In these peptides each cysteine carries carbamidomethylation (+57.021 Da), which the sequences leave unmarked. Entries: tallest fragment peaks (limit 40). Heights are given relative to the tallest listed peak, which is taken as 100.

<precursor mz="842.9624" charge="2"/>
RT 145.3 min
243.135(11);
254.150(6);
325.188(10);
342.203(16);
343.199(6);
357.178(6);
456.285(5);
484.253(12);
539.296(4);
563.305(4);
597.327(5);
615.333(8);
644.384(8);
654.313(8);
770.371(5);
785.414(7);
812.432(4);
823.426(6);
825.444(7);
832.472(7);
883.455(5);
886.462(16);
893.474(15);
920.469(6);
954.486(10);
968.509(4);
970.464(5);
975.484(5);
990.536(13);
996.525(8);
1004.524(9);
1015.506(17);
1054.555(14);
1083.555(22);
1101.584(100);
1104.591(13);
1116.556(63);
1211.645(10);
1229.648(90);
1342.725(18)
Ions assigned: y(4) at 484.253, y(5) +L at 597.327, y(7) +ST at 785.414, y(8) +T at 886.462, y(9) +E at 1015.506, y(10) +T at 1116.556, y(11) +L at 1229.648, y(11)^2+ at 615.333, y(12) +I at 1342.725, b(4) at 343.199, b(5) +I at 456.285, y(11)-H2O at 1211.645, b(3)-H2O at 254.150, b(4)-H2O at 325.188
Proposed peptide: GLTAILTETSTLHAEK (confidence 0.99)
Monoisotopic mass: 1683.9043 Da
Share of listed intensity explained: 46%
Bonds covered: 8 of 15
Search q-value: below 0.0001
Protein: Citrate synthase (BN1205_015900, B9Q5A3)
Protein positions: 155-170
Residues whose order the peaks leave open: G1-A4, S10-T11, H13-K16

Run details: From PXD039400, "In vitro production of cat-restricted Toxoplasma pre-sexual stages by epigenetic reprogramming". The study's record names Homo sapiens and Toxoplasma gondii RH. The sample: strain: RH AP2XII-1 mAID / AP2XI-2 mAID; material: infected human foreskin fibroblast cells; genotype: AP2XII-1 and AP2XI-2 conditional double knockdown (auxin-inducible degron); treatment: indole-3-acetic acid (AP2 depletion); time: 48 h; medium: DMEM with 10% fetal bovine serum. Digestion: trypsin. Data acquired on Q Exactive HF.